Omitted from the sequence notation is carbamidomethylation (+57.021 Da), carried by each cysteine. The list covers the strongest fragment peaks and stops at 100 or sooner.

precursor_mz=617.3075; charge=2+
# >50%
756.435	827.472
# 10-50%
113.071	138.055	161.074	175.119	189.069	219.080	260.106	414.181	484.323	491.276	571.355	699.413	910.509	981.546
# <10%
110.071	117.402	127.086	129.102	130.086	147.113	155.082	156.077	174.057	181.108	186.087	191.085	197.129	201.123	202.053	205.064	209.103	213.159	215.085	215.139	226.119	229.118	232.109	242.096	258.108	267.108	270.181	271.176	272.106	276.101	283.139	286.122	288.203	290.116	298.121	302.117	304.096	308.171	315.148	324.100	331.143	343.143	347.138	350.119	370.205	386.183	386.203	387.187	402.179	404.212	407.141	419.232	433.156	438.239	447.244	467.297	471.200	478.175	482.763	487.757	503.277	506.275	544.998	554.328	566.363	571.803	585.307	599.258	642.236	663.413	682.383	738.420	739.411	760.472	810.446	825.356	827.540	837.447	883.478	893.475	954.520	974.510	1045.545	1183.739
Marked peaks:
- 161.074: a2
- 175.119: y1
- 186.087: internal GQ
- 189.069: b2
- 191.085: internal AM(ox)-CO
- 197.129: internal PV
- 213.159: internal VL
- 219.080: internal AM(ox)
- 232.109: a3
- 242.096: b3-H2O
- 260.106: b3
- 271.176: y2-NH3
- 276.101: internal M(ox)AG
- 288.203: y2
- 290.116: internal AM(ox)A
- 343.143: b4-CH4SO
- 347.138: internal AM(ox)AG
- 350.119: internal MAM(ox)
- 370.205: y7-NH3²⁺
- 407.141: b4
- 414.181: b5-CH4SO
- 467.297: y4-NH3
- 471.200: b6-CH4SO
- 478.175: b5
- 484.323: y4
- 487.757: y9²⁺
- 554.328: y5-NH3
- 571.355: y5
- 585.307: parent-CH4SO²⁺
- 599.258: b7-CH4SO
- 682.383: y6-NH3
- 699.413: y6
- 738.420: y7-H2O
- 739.411: y7-NH3
- 756.435: y7
- 810.446: y8-NH3
- 827.472: y8
- 910.509: y9-CH4SO
- 974.510: y9
- 981.546: y10-CH4SO
- 1045.545: y10
Hits:
1) GMAM(ox)AGQSPVLR (99%)
Chemical formula: C50H88N16O16S2
Calculated mass: 1232.6006 Da
Error: -0.1 ppm
Backbone bonds with an ion: 9 of 11
Protein: Polypyrimidine tract-binding protein 1 (PTBP1, P26599)
Taxon: Homo sapiens

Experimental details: This one is from Homo sapiens. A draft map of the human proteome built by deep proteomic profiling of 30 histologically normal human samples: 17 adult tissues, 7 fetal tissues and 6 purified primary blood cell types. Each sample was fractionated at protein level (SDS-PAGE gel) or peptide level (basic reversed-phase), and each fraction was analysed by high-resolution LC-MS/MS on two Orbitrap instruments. The sample: clinical group: histologically normal; time: adult; material: B cells; extract: basic reversed-phase peptide fractionation; method: basic reversed-phase fractionation, LTQ Orbitrap Elite; fraction: 07. Fragmentation was carried out by HCD.